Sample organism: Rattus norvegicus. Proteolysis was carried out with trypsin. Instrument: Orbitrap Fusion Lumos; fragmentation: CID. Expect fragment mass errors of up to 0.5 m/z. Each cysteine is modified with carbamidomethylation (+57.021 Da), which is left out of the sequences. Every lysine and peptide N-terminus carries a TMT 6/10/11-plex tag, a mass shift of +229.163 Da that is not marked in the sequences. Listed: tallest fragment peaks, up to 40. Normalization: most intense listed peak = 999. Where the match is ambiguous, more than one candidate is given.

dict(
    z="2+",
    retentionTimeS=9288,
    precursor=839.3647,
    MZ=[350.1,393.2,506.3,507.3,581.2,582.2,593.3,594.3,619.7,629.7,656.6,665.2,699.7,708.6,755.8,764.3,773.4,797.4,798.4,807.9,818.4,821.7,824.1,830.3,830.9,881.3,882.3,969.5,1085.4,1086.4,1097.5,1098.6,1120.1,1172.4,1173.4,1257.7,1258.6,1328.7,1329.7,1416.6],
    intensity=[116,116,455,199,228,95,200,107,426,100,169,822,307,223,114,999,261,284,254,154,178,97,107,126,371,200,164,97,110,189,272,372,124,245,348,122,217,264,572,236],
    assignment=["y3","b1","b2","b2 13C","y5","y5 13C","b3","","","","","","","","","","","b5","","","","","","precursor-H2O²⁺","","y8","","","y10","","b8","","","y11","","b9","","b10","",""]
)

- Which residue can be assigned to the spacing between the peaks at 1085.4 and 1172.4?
  The observed gap, 87.0, agrees with the residue mass of serine (S), 87.0.

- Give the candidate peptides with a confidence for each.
  1) YISGFGNECASED (confident)